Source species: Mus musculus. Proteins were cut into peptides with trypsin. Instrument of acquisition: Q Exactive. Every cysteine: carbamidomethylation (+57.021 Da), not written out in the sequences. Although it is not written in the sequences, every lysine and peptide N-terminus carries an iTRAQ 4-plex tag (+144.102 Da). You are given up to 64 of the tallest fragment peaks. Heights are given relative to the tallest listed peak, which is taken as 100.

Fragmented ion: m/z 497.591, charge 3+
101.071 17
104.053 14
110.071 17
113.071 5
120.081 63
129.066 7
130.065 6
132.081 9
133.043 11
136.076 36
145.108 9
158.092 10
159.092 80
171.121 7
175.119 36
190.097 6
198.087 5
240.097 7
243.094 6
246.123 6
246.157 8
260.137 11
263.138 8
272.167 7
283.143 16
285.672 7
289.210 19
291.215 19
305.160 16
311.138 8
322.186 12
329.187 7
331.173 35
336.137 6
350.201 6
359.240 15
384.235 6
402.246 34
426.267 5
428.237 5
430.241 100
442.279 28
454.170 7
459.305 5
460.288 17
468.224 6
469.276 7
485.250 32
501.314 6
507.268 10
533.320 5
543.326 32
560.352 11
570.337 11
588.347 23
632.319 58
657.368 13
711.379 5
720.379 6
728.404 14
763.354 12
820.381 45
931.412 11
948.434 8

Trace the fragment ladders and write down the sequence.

The neutral mass calculated from the precursor m/z 497.591 and charge 3+ is 1489.751 Da.

y ladder, starting at 19.018 for water plus a proton, read from the C-terminus:
y1 175.119: +156.101 = R
y2 322.186: +147.067 = F
y3 485.250: +163.064 = Y
y4 632.319: +147.069 = F
y5 763.354: +131.035 = M
y6 820.381: +57.027 = G
y7 948.434: +128.053 = Q
From the final y ion to the whole peptide (MH+): 542.32 = a gap that this step does not resolve

b ions: N-terminus first, starting mass one proton (1.007):
b1 260.137: +259.130 = D with the terminal +144.10
b2 331.173: +71.036 = A
b3 430.241: +99.068 = V
b4 543.326: +113.085 = L/I
b6 728.404: +185.078 = a gap, perhaps A + N, or G + Q

Peptide match DAVLQGMFYFR; calc. mass 1489.751 Da. The mass differences alone cannot distinguish L from I.

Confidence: firm, 99%
Explained peaks: 430.241 [b3]; 120.081 [F immonium]; 632.319 [y4]; 820.381 [y6]; 136.076 [Y immonium]; 175.119 [y1]; 331.173 [b2]; 402.246 [a3]; 543.326 [b4]; 485.250 [y3]; 101.071 [Q immonium]; 283.143 [int(FY-CO)]; 305.160 [y2-NH3]; 728.404 [b6]; 104.053 [M immonium]; 763.354 [y5]; 322.186 [y2]; 931.412 [y7-NH3]; 260.137 [b1]; 158.092 [y1-NH3]; 145.108 [tag ion]; 311.138 [int(FY)]; 948.434 [y7]; 468.224 [y3-NH3]; 336.137 [int(GMF)]; 711.379 [b6-NH3]